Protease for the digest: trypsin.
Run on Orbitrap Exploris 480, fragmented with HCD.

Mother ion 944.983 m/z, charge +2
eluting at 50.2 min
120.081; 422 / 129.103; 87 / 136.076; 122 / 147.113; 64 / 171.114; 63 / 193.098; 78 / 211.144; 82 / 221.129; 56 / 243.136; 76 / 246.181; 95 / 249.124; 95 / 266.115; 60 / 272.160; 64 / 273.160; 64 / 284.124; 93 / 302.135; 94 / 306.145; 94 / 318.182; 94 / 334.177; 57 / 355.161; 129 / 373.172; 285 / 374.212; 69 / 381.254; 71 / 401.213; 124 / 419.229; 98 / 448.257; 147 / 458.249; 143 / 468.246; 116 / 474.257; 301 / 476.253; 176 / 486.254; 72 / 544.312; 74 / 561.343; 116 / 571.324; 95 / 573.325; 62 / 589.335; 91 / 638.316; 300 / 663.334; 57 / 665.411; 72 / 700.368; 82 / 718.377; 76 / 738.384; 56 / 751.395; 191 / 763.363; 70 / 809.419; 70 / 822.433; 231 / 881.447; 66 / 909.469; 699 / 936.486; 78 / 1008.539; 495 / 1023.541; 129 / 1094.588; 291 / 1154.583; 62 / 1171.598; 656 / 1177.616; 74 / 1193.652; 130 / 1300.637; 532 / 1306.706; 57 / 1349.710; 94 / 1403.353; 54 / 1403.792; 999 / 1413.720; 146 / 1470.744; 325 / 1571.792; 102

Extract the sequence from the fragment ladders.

The precursor ion at m/z 944.983 carries charge 2+, so its neutral mass is 1887.951 Da.

y series from the C-terminal end, starting value H2O + H+ (19.018):
y1 147.113: +128.095 = K
y2 246.181: +99.068 = V
y(n) 638.316: +392.135 = an unread stretch
y(n) 751.395: +113.079 = L/I
y(n) 822.433: +71.038 = A
y(n) 909.469: +87.036 = S
y(n) 1008.539: +99.070 = V
y(n) 1171.598: +163.059 = Y
y(n) 1300.637: +129.039 = E
y(n) 1413.720: +113.083 = L/I
y(n) 1470.744: +57.024 = G
y(n) 1571.792: +101.048 = T
Gap between the last y ion and the whole peptide (MH+): 317.17 = an unread stretch

b series read N-terminus first; origin at a proton (1.007):
b2 171.114: +170.107 = a gap that could be A + V, or G + L/I
b3 318.182: +147.068 = F
b4 419.229: +101.047 = T
b5 476.253: +57.024 = G
b6 589.335: +113.082 = L/I
b7 718.377: +129.042 = E
b8 881.447: +163.070 = Y

Together the steps give (170.107 Da)FTGLEYVSAL(392.135 Da)VK, with each open stretch written as its mass. Mass does not tell L from I, so L stands for either.

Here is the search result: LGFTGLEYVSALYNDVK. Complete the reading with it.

170.107: LG, 170.106 by calculation
392.135: YND, 392.133 by calculation
The peptide's calculated mass is 1887.962 Da.

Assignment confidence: probable, 90%
Marked peaks: 147.113 is y_1 +K, 246.181 is y_2 +V, 638.316 is y_5 +YND, 751.395 is y_6 +L, 822.433 is y_7 +A, 909.469 is y_8 +S, 1008.539 is y_9 +V, 1171.598 is y_10 +Y, 1300.637 is y_11 +E, 1413.720 is y_12 +L, 1470.744 is y_13 +G, 1571.792 is y_14 +T, 171.114 is b_2 +LG, 318.182 is b_3 +F, 419.229 is b_4 +T, 476.253 is b_5 +G, 589.335 is b_6 +L, 718.377 is b_7 +E, 881.447 is b_8 +Y, 129.103 is y_1-H2O, 1154.583 is y_10-NH3, 401.213 is b_4-H2O, 571.324 is b_6-H2O, 700.368 is b_7-H2O, 448.257 is a_5, 561.343 is a_6, 936.486 is precursor-NH3²⁺, 221.129 is internal-FT-CO, 243.136 is internal-LE, 249.124 is internal-FT, 272.160 is internal-TGL, 306.145 is internal-GFT, 120.081 is imm F, 136.076 is imm Y